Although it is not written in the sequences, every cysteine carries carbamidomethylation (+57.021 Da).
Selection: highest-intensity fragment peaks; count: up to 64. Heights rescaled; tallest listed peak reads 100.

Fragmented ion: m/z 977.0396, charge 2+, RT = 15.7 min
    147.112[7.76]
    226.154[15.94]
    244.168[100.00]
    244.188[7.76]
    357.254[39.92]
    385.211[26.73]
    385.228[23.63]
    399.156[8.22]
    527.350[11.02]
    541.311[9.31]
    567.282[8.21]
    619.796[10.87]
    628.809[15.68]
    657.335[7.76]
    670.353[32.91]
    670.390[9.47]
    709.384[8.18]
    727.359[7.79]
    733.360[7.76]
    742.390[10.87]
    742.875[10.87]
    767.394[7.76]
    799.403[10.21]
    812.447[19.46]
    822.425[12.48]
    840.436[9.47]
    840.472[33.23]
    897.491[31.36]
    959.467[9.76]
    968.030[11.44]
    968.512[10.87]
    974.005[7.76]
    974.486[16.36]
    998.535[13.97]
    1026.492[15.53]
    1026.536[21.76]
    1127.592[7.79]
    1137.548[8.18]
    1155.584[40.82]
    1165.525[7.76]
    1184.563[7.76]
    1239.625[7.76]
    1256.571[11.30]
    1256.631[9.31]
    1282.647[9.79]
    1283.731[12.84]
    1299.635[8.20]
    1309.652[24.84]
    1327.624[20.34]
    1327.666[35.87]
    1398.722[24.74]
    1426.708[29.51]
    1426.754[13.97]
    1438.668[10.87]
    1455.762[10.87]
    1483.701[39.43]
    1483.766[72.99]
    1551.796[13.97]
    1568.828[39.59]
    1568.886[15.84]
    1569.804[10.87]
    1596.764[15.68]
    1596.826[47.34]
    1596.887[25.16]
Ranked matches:
* RLDGVEGIGEETAVGILPK [confident]
Mods: none
Molecular formula: C85H145N23O29
Precursor mass error: +3.5 ppm
Share of listed intensity explained: 65%
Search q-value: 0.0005
From protein: Phosphoenolpyruvate carboxykinase [GTP] (A0A0K0EJZ6)
Location: 577-595
Precursor neutral mass: 1952.065 Da
Assigned peaks:
    147.112[7.76] y1
    226.154[15.94] unknown
    244.168[100.00] y2
    244.188[7.76] unknown
    357.254[39.92] y3
    385.211[26.73] LDGV internal
    385.228[23.63] b3
    399.156[8.22] unknown
    527.350[11.02] y5
    541.311[9.31] b5
    567.282[8.21] unknown
    619.796[10.87] b12-H2O²⁺
    628.809[15.68] b12²⁺
    657.335[7.76] unknown
    670.353[32.91] b6
    670.390[9.47] unknown
    709.384[8.18] unknown
    727.359[7.79] b7
    733.360[7.76] b15-H2O²⁺
    742.390[10.87] b15²⁺
    742.875[10.87] unknown
    767.394[7.76] unknown
    799.403[10.21] unknown
    812.447[19.46] unknown
    822.425[12.48] unknown
    840.436[9.47] unknown
    840.472[33.23] b8
    897.491[31.36] b9
    959.467[9.76] unknown
    968.030[11.44] parent-H2O²⁺
    968.512[10.87] parent-NH3²⁺
    974.005[7.76] unknown
    974.486[16.36] unknown
    998.535[13.97] a10
    1026.492[15.53] unknown
    1026.536[21.76] b10
    1127.592[7.79] unknown
    1137.548[8.18] b11-H2O
    1155.584[40.82] b11
    1165.525[7.76] unknown
    1184.563[7.76] unknown
    1239.625[7.76] unknown
    1256.571[11.30] unknown
    1256.631[9.31] b12
    1282.647[9.79] unknown
    1283.731[12.84] y13
    1299.635[8.20] unknown
    1309.652[24.84] b13-H2O
    1327.624[20.34] unknown
    1327.666[35.87] b13
    1398.722[24.74] unknown
    1426.708[29.51] b14
    1426.754[13.97] unknown
    1438.668[10.87] unknown
    1455.762[10.87] a15
    1483.701[39.43] unknown
    1483.766[72.99] b15
    1551.796[13.97] y16-NH3
    1568.828[39.59] y16
    1568.886[15.84] unknown
    1569.804[10.87] unknown
    1596.764[15.68] unknown
    1596.826[47.34] b16
    1596.887[25.16] unknown

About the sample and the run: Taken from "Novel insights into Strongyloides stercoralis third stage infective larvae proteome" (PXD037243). The sample material stems from Strongyloides stercoralis. Sample conditions: material: infective third-stage larvae (iL3); time: 3 days agar plate culture; extract: RapiGest SF in TEAB lysate, tryptic digest. Cleaved with trypsin. Source instrument: TripleTOF 5600.